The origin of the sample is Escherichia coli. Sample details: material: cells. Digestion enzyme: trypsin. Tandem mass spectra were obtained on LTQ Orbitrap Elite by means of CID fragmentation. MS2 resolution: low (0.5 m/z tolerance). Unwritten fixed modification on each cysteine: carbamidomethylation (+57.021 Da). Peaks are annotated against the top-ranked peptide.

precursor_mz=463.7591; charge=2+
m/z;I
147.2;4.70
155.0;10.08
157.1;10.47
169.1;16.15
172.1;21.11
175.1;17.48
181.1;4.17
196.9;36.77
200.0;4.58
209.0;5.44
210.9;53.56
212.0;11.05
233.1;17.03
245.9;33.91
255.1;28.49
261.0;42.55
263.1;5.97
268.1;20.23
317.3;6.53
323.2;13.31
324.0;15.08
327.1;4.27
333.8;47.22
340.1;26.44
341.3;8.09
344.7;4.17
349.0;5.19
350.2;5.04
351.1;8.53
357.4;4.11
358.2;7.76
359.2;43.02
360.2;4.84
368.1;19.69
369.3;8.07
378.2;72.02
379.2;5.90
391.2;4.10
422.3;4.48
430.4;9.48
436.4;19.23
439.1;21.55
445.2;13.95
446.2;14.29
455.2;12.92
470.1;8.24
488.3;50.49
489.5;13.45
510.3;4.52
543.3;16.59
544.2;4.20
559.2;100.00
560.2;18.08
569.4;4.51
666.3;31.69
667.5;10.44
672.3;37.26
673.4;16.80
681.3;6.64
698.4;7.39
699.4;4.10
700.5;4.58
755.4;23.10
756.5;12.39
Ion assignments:
155.0  b2-NH3
157.1  y1-H2O
172.1  b2
175.1  y1
245.9  y2
255.1  b3
340.1  a4
351.1  b4-NH3
359.2  y3
360.2  y3 M+1
368.1  b4
378.2  y7(2+)
422.3  b5-NH3
439.1  b5
488.3  y4
489.5  y4 M+1
559.2  y5
560.2  y5 M+1
672.3  y6
673.4  y6 M+1
681.3  b7
755.4  y7
756.5  y7 M+1
Top candidate: GNT[Dehydrated]LAELAR [highly likely]
Mods: dehydration on T3
Molecular formula: C39H67N13O13
Theoretical neutral mass: 925.4981 Da
Error: +5.9 ppm
Backbone bonds with an ion: 7 of 8
Observed mass: 925.504 Da